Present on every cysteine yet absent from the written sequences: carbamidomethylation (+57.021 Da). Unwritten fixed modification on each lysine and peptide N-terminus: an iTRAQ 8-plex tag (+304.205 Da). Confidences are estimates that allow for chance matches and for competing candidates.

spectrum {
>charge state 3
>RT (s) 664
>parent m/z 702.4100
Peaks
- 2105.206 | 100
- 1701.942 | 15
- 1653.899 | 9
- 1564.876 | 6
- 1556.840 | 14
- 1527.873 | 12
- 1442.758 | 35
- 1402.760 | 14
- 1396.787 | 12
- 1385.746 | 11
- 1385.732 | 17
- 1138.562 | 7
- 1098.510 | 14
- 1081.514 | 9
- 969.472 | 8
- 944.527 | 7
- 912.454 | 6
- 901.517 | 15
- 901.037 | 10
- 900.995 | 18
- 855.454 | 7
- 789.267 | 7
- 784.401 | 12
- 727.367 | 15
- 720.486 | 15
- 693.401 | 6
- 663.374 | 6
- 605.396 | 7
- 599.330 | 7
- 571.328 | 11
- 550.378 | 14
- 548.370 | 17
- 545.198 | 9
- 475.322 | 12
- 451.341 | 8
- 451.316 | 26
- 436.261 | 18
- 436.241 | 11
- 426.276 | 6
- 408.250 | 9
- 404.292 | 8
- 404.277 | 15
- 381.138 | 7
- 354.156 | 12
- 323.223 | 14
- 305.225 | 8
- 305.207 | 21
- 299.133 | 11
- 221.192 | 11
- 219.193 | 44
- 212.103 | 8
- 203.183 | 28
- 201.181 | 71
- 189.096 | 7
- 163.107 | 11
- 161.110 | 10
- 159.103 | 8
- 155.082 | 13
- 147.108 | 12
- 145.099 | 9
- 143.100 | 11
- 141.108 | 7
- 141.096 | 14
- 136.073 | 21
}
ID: VAVRPEANEDGIVK
Conf.: firm
Molecular formula: C78[13C]14H157N25[15N]2O28
Calculated monoisotopic mass: 2104.2102 Da
Intensity explained: 27%
Bond coverage: 7 of 13
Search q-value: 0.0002
Neutral mass: 2104.208 Da
Assignments: 451.316 y1, 550.378 y2, 720.486 y4, 1701.942 y13, 404.277 b1, 475.322 b2, 571.328 b8^2+, 1385.732 b10, 1442.758 b11, 2105.206 parent

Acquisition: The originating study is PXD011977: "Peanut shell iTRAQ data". Sample: Arachis hypogaea. Sample conditions: run type: fraction series; material: shell; extract: high-pH reversed-phase peptide fraction; itraq channels: mixed treatment conditions. Enzymatic digestion was performed using trypsin. MS/MS acquired on TripleTOF 5600.